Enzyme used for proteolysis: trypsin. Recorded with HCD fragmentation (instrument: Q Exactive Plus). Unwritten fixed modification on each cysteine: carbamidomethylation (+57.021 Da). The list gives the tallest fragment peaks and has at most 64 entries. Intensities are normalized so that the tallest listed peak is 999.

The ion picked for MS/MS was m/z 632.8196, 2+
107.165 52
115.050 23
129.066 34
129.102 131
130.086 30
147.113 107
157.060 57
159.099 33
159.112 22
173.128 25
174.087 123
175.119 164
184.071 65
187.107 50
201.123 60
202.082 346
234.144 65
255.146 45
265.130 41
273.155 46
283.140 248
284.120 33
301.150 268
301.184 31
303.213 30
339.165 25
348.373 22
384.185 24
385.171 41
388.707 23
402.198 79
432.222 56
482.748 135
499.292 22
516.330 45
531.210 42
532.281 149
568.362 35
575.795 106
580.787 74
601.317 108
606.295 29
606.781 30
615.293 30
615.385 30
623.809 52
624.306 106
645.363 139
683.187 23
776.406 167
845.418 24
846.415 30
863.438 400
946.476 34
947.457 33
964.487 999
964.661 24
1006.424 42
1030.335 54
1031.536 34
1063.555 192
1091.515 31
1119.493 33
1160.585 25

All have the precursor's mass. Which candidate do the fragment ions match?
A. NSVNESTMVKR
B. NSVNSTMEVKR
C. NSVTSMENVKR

Chosen: C (NSVTSMENVKR). Matches among the b and y ions: 9 for A, 9 for B and 15 for C.

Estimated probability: 0.99
Assignments: 964.49 [y8] | 863.44 [y7] | 202.08 [b2] | 301.15 [b3] | 283.14 [b3-H2O] | 1063.56 [y9] | 776.41 [y6] | 175.12 [y1] | 532.28 [y9^2+] | 645.36 [y5] | 482.75 [y8^2+] | 174.09 [a2] | 624.31 [prec-NH3^2+] | 575.80 [y10^2+] | 402.20 [b4] | 184.07 [b2-H2O] | 201.12 [int. VT] | 432.22 [y7^2+] | 623.81 [prec-H2O^2+] | 187.11 [int. SV] | 273.16 [a3] | 385.17 [b4-NH3] | 946.48 [y8-H2O] | 284.12 [b3-NH3] | 947.46 [y8-NH3] | 303.21 [y2] | 846.42 [y7-NH3] | 173.13 [int. VT-CO] | 384.19 [b4-H2O] | 388.71 [y6^2+] | 159.11 [int. SV-CO]